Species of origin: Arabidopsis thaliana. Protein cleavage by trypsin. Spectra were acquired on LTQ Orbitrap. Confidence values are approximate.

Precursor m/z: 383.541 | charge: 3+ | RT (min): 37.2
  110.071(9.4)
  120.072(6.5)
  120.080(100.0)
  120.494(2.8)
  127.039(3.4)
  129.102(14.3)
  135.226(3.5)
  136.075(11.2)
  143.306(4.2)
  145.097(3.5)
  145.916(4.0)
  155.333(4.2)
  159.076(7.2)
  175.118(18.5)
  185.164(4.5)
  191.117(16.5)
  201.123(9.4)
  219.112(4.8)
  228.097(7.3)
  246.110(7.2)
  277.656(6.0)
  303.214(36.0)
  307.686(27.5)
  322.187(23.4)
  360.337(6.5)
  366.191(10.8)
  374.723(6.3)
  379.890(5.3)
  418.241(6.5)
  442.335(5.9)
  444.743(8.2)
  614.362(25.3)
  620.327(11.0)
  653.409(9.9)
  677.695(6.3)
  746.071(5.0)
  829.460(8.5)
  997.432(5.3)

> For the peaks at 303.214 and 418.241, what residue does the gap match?
The observed gap, 115.027, agrees with the residue mass of aspartate (D), 115.027.

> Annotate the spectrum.
120.080 is F immonium, 303.214 is y2+, 307.686 is y5++, 614.362 is y5+, 175.118 is y1+, 191.117 is a2+, 829.460 is y8+, 228.097 is int TGS-H2O, 159.076 is int TG, 246.110 is int TGS, 418.241 is y3+, 219.112 is b2+

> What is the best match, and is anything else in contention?
FATGSAPVDKR, 99%

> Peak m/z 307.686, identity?
mz=307.686; ion=y5++; description=the last 5 residues (PVDKR), charge 2+